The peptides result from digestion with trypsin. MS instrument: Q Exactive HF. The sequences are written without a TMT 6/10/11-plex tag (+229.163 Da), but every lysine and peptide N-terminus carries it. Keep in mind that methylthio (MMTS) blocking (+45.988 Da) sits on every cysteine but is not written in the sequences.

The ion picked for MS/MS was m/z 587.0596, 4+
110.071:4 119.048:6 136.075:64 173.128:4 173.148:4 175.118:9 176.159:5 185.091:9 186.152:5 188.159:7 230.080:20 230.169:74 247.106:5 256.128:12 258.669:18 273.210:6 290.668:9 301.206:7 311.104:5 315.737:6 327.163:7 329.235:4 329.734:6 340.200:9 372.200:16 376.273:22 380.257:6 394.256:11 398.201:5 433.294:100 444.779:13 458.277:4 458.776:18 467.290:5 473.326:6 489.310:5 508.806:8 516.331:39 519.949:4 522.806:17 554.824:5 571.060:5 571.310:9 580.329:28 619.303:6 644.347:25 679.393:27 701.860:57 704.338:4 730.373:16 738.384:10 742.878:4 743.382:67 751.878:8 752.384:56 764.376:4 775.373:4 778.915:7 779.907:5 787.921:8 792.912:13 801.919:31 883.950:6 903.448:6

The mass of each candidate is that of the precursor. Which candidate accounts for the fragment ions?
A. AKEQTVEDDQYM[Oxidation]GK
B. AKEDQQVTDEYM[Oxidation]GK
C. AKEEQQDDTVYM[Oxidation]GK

C
Series b and y, matched ions: 11 for A, 10 for B and 14 for C.

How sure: 0.99
Peak identities: Imm-Y = 136.075, intact tag = 230.169, y3-CH4SO 2+ = 258.669, a1 = 273.210, y3 2+ = 290.668, b1 = 301.206, int(YM[Oxidation]) = 311.104, b2 2+ = 329.734, y4-CH4SO 2+ = 340.200, y4 2+ = 372.200, y1 = 376.273, b3 2+ = 394.256, y2 = 433.294, b4 2+ = 458.776, y3-CH4SO = 516.331, b5 2+ = 522.806, precursor-CH4SO 4+ = 571.060, precursor-CH4SO 4+ isotope = 571.310, y3 = 580.329, b7 2+ = 644.347, y4-CH4SO = 679.393, b8 2+ = 701.860, b9 2+ = 752.384, b10-H2O 2+ = 792.912, b10 2+ = 801.919